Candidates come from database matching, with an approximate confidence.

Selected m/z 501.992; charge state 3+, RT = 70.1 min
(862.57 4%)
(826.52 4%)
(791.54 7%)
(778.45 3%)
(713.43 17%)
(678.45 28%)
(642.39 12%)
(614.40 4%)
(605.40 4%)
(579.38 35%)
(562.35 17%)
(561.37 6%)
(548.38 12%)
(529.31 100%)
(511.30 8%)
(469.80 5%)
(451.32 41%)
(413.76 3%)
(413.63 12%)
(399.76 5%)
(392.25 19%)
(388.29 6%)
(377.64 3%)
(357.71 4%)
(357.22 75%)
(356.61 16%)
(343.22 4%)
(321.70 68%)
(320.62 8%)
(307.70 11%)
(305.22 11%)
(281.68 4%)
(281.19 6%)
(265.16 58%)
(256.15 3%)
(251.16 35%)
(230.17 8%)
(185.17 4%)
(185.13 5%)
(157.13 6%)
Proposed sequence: (tmtpro)-SHLAIVQK(tmtpro)
Reliability: secure
Molecular formula: C56[13C]14H120N14[15N]4O17
Theoretical neutral mass: 1502.9430 Da
Intensity explained: 79%
Backbone bonds with an ion: 7 of 7
Measured neutral mass: 1502.954 Da
Peak assignments: {"451.32": "y1", "579.38": "y2", "678.45": "y3", "791.54": "y4", "862.57": "y5", "392.25": "b1", "529.31": "b2", "265.16": "b2(2+)", "642.39": "b3", "321.70": "b3(2+)", "713.43": "b4", "357.22": "b4(2+)", "826.52": "b5", "413.76": "b5(2+)", "561.37": "y2-H2O", "562.35": "y2-NH3", "281.68": "y2-NH3(2+)", "511.30": "b2-H2O", "256.15": "b2-H2O(2+)", "614.40": "a3", "157.13": "LA-CO internal", "185.13": "LA internal", "305.22": "cleaved tag"}

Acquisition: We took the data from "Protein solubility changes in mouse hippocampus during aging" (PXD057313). The sample derives from Mus musculus. Enzyme: trypsin. The instrument was Orbitrap Exploris 480, and the fragmentation method was HCD.